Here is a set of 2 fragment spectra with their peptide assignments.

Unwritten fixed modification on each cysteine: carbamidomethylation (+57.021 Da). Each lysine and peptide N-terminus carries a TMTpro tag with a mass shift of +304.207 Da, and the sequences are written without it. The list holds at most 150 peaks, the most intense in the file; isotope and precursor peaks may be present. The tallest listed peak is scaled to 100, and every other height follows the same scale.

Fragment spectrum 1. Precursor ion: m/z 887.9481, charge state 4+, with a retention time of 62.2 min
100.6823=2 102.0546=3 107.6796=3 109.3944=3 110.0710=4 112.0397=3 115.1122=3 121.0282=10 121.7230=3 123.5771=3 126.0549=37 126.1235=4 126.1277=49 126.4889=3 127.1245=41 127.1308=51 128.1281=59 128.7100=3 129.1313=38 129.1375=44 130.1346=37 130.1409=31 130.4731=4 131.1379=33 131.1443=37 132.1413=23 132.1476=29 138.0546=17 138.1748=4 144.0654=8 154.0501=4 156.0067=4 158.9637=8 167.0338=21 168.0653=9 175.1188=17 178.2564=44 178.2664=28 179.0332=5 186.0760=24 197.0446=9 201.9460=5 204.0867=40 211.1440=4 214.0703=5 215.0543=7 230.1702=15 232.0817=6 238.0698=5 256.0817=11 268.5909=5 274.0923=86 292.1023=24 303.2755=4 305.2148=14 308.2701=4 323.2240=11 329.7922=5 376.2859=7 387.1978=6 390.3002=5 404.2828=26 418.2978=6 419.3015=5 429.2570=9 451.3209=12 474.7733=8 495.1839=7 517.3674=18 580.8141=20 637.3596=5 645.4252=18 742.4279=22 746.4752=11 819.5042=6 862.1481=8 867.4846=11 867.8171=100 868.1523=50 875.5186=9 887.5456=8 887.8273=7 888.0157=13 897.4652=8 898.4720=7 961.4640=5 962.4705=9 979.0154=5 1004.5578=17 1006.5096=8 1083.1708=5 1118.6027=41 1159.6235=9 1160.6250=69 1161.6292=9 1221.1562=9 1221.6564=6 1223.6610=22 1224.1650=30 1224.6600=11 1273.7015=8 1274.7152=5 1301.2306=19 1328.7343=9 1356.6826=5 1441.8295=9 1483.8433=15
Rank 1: VLQT[Glycan:O-HexNAc1Hex1NeuAc2]EENPLLPDEKPDR
Confidence: 0.90
Fragment matches: 102.0546 -> imm(E), 126.1235 -> tag reporter, 126.1277 -> tag reporter, 127.1245 -> tag reporter, 127.1308 -> tag reporter, 128.1281 -> tag reporter, 129.1313 -> tag reporter, 129.1375 -> tag reporter, 130.1346 -> tag reporter, 130.1409 -> tag reporter, 131.1379 -> tag reporter, 131.1443 -> tag reporter, 132.1413 -> tag reporter, 132.1476 -> tag reporter, 138.0546 -> HexNAc fragment, 144.0654 -> HexNAc fragment, 168.0653 -> HexNAc-2H2O, 175.1188 -> y1, 186.0760 -> HexNAc-H2O, 204.0867 -> HexNAc, 211.1440 -> int. PL, 274.0923 -> NeuAc-H2O, 292.1023 -> NeuAc, 305.2148 -> tag ion, 376.2859 -> a1, 387.1978 -> y3, 404.2828 -> b1, 474.7733 -> y5^2+, 517.3674 -> b2, 580.8141 -> y7^2+, 637.3596 -> y8^2+, 645.4252 -> b3, 742.4279 -> y10^2+, 746.4752 -> b4, 819.5042 -> y4, 867.8171 -> Y0^3+, 868.1523 -> Y0^3+ isotope, 875.5186 -> b5, 979.0154 -> y14^2+, 1004.5578 -> b6, 1118.6027 -> b7, 1160.6250 -> y7, 1161.6292 -> y7 isotope, 1273.7015 -> y8, 1274.7152 -> y8 isotope, 1301.2306 -> Y0^2+, 1328.7343 -> b9, 1441.8295 -> b10, 1483.8433 -> y10

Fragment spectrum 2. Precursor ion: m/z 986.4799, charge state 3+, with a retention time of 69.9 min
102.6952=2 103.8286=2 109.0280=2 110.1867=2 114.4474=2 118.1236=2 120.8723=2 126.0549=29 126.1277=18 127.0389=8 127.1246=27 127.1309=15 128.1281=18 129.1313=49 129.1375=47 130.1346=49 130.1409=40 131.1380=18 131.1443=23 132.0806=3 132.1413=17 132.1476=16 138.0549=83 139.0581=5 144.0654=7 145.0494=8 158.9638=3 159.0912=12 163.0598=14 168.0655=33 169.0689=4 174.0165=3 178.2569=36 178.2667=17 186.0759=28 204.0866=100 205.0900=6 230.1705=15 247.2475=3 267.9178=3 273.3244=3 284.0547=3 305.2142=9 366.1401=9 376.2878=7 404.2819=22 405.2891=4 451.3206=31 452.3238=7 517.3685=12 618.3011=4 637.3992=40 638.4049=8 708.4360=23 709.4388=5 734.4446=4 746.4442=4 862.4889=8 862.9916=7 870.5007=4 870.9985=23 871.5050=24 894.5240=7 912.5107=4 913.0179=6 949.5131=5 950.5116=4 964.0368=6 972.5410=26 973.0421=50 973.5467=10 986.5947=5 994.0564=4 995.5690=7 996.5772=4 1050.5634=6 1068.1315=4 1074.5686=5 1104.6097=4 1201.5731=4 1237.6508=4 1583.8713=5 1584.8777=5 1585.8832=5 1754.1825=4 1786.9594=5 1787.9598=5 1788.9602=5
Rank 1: VIN[Glycan:HexNAc2Hex5]DTWAWK
Confidence: 0.90
Fragment matches: 126.1277 -> tag reporter, 127.1246 -> tag reporter, 127.1309 -> tag reporter, 128.1281 -> tag reporter, 129.1313 -> tag reporter, 129.1375 -> tag reporter, 130.1346 -> tag reporter, 130.1409 -> tag reporter, 131.1380 -> tag reporter, 131.1443 -> tag reporter, 132.1413 -> tag reporter, 132.1476 -> tag reporter, 138.0549 -> HexNAc fragment, 139.0581 -> HexNAc fragment isotope, 144.0654 -> HexNAc fragment, 159.0912 -> imm(W), 168.0655 -> HexNAc-2H2O, 169.0689 -> HexNAc-2H2O isotope, 186.0759 -> HexNAc-H2O, 204.0866 -> HexNAc, 205.0900 -> HexNAc isotope, 305.2142 -> tag ion, 366.1401 -> HexHexNAc, 376.2878 -> a1, 404.2819 -> b1, 405.2891 -> b1 isotope, 451.3206 -> y1, 452.3238 -> y1 isotope, 517.3685 -> b2, 637.3992 -> y2, 638.4049 -> y2 isotope, 708.4360 -> y3, 709.4388 -> y3 isotope, 746.4442 -> b4, 870.9985 -> Y0^2+, 871.5050 -> Y0^2+ isotope, 894.5240 -> y4, 972.5410 -> Y1^2+, 973.0421 -> Y1^2+ isotope, 973.5467 -> Y1^2+ 2nd isotope, 995.5690 -> y5, 996.5772 -> y5 isotope, 1104.6097 -> b7

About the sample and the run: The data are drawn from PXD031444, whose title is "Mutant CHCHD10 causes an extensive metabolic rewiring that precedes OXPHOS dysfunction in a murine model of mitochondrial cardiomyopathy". The origin of the sample is Mus musculus. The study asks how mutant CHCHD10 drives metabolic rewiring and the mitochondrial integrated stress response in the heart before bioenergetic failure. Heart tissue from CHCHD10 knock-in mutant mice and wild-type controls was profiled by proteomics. Experimental condition: material: heart. The protease here was trypsin. Spectra were recorded on Orbitrap Fusion Lumos using HCD fragmentation.